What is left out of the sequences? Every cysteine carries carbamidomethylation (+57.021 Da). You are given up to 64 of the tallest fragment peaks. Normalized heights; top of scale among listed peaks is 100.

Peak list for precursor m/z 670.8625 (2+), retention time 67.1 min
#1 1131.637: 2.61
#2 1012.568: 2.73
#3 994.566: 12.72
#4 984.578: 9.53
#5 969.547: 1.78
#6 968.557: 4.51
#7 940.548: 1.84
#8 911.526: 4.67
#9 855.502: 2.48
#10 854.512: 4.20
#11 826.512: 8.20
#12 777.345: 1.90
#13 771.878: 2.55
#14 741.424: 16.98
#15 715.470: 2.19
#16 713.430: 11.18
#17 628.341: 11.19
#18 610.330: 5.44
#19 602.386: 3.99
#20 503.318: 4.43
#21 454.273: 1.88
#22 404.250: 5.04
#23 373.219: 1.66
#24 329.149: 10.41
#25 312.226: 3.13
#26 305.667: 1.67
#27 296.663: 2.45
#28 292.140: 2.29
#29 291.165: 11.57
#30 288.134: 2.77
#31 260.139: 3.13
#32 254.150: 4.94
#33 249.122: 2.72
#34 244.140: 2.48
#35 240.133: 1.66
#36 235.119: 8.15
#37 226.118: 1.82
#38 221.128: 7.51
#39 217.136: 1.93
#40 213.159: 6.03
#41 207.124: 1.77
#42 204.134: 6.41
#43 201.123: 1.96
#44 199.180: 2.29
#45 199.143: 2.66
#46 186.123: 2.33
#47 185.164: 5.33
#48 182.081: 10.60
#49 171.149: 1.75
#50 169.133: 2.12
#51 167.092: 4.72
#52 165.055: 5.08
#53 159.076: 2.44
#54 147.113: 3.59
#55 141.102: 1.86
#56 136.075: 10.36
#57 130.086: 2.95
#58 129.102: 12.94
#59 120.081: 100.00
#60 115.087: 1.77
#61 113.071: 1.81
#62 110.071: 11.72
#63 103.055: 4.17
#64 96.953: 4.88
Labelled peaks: 182.081 (y1), 329.149 (y2), 244.140 (b2), 454.273 (b4), 628.341 (b6), 741.424 (b7), 854.512 (b8), 911.526 (b9), 1012.568 (b10), 610.330 (b6-H2O), 305.667 (b6-H2O²⁺), 994.566 (b10-H2O), 713.430 (a7), 826.512 (a8), 984.578 (a10), 159.076 (int. GT), 201.123 (int. LS), 221.128 (int. TF-CO), 249.122 (int. TF), 120.081 (immonium F), 136.075 (immonium Y)
Putative peptide: RSPLSSILGTFY
Match probability: 0.99
Other contenders: nothing close
PTMs: none | Molecular formula: C62H97N15O18 | Intensity explained: 59% | Residues whose order the peaks leave open: R1-S2, P3-L4

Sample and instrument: The peptides come from proteins digested with trypsin. Ion dissociation was performed by HCD.